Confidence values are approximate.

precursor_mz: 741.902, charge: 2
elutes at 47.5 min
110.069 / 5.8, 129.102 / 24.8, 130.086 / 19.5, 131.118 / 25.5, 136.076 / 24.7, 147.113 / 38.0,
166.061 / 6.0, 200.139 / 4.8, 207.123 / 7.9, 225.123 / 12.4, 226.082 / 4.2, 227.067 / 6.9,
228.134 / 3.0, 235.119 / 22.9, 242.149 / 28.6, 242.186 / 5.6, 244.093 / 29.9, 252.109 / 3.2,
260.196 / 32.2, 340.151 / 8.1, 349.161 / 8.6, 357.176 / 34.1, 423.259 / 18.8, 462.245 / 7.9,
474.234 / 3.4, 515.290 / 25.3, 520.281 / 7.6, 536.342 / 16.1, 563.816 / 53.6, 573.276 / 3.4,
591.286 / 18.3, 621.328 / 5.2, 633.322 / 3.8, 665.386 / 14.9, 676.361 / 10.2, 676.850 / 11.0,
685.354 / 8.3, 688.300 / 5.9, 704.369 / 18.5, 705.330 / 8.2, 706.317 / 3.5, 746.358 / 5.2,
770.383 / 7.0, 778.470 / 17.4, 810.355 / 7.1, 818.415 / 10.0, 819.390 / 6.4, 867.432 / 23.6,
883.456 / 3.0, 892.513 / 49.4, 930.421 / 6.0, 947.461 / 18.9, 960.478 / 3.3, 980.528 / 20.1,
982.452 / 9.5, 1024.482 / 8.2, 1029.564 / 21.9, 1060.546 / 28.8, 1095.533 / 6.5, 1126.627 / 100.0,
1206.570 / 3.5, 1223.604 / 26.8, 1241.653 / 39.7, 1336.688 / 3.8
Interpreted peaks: 147.113: y1, 260.196: y2, 423.259: y3, 536.342: y4, 665.386: y5, 778.470: y6, 892.513: y7, 1029.564: y8, 515.290: y8++, 1126.627: y9, 563.816: y9++, 1241.653: y10, 621.328: y10++, 685.354: y11++, 242.149: b2, 357.176: b3, 591.286: b5, 705.330: b6, 818.415: b7, 947.461: b8, 474.234: b8++, 1060.546: b9, 1223.604: b10, 1336.688: b11, 129.102: y1-H2O, 130.086: y1-NH3, 242.186: y2-H2O, 676.850: y11-NH3++, 225.123: b2-NH3, 340.151: b3-NH3, 573.276: b5-H2O, 688.300: b6-NH3, 1206.570: b10-NH3, 200.139: NI-CO internal, 207.123: PH-CO internal, 228.134: NI internal, 235.119: PH internal, 244.093: QD internal, 252.109: HN internal, 349.161: PHN internal, 462.245: PHNI internal, 704.369: PHNIEL internal, 110.069: imm(H), 136.076: imm(Y)
First choice: IQDPHNIELYLK, 99%
Modified residues: none
Formula: C68H107N17O20
Calculated monoisotopic mass: 1481.7878 Da
Intensity explained: 83%
Cleavages seen: 11 of 11
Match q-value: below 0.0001
Protein: Fumarylacetoacetase-like C-terminal domain-containing protein (SMACR_02997, A0A8S8ZZJ4)
Observed mass: 1481.789 Da
Residues whose order the peaks leave open: none

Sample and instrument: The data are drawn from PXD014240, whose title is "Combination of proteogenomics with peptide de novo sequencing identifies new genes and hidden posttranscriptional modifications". The sample analysed here came from Sordaria macrospora. Sample conditions: strain: R19027 (wild type); genotype: wild type; genome: PRJNA391581; material: mycelium; time: 7 days; medium: BMM liquid medium; method: trypsin digestion, pH 8. Peptides were produced with trypsin as the protease.